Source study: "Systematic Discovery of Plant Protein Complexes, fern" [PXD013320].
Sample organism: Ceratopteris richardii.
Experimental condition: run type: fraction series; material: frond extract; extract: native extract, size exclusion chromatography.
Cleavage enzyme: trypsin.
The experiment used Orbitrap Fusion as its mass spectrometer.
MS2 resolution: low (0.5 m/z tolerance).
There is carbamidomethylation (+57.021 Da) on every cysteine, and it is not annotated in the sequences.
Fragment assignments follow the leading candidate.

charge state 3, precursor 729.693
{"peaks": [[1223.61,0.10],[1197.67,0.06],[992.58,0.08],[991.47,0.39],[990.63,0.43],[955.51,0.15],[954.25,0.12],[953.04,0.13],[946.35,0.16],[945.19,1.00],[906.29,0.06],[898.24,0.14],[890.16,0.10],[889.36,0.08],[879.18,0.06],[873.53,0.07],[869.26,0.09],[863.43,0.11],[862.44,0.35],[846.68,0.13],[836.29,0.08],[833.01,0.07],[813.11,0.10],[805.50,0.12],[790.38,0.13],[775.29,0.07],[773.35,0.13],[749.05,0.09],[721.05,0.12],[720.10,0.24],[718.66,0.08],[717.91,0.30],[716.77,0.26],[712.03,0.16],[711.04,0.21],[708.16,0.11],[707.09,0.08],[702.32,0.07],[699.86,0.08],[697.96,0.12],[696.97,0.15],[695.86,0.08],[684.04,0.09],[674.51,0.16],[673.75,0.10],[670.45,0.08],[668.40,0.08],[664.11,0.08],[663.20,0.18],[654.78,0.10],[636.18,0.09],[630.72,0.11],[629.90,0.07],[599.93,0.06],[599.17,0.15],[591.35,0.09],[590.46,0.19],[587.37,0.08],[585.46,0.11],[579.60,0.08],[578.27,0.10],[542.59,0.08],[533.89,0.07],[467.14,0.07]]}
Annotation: 578.27 (y4), 805.50 (y6), 862.44 (y7), 990.63 (y8), 716.77 (y12++), 1197.67 (b11), 749.05 (b14++), 533.89 (b10-H2O++), 863.43 (y7 isotope)
ID: FLGHN[Deamidated]GEINTLQGNLNWMK (likely); FLGHNGEIN[Deamidated]TLQGNLNWMK (long shot)
Localization is not certain.
Protein: glutamate synthase (ferredoxin) (KP509_38G027700, A0A8T2Q2J3) | Residues: 326-344 | Species: Ceratopteris richardii